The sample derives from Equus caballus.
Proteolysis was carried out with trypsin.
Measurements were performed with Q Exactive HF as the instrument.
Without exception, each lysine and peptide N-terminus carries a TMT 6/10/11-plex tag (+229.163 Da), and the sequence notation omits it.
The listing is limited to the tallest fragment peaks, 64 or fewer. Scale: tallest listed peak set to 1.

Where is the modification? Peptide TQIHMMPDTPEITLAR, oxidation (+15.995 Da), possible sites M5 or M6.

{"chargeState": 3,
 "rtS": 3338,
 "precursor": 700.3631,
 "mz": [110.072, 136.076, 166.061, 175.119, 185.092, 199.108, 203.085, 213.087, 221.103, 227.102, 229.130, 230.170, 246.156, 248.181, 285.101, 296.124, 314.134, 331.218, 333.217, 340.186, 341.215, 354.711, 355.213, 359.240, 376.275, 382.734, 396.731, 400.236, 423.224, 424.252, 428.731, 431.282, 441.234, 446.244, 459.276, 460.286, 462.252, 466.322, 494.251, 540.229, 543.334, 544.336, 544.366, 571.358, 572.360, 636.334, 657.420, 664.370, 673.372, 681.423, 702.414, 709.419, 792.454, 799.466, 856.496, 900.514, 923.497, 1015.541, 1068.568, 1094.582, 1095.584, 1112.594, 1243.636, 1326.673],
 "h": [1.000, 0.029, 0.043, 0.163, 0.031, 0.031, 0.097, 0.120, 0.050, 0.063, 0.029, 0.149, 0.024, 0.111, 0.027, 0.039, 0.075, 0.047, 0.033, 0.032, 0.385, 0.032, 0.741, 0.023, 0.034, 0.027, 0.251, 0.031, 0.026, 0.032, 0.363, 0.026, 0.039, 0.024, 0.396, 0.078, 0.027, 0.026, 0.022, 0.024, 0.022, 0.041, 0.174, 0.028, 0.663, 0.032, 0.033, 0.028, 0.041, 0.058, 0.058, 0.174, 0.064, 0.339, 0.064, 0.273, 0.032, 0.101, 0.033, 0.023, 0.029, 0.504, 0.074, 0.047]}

Position of the modification: M5. Written out: TQIHM[Oxidation]MPDTPEITLAR. Agreement with b5^2+ at 428.731 and y11 at 1243.636 is found for M5 but not for M6.

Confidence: almost certain, 99%
Explained peaks:
110.072 → Imm-H
175.119 → y1
185.092 → int(PD-CO)
199.108 → int(TP)
213.087 → int(PD)
227.102 → int(PE)
229.130 → y2-NH3
230.170 → tag ion
246.156 → y2
285.101 → int(HM[Oxidation])
296.124 → int(PDT-H2O)
314.134 → int(PDT)
331.218 → b1
340.186 → int(PEI)
355.213 → b4^2+
359.240 → y3
400.236 → y7^2+
428.731 → b5^2+
431.282 → a2
441.234 → int(TPEI)
459.276 → b2
460.286 → y4
494.251 → b6^2+
540.229 → int(PDTPE)
544.366 → a3
572.360 → b3
681.423 → a4
702.414 → y6
709.419 → b4
792.454 → b5-CH4SO
799.466 → y7
900.514 → y8
923.497 → b6-CH4SO
1015.541 → y9
1094.582 → y10-H2O
1095.584 → y10-H2O 13C
1112.594 → y10
1243.636 → y11
1326.673 → y12-CH4SO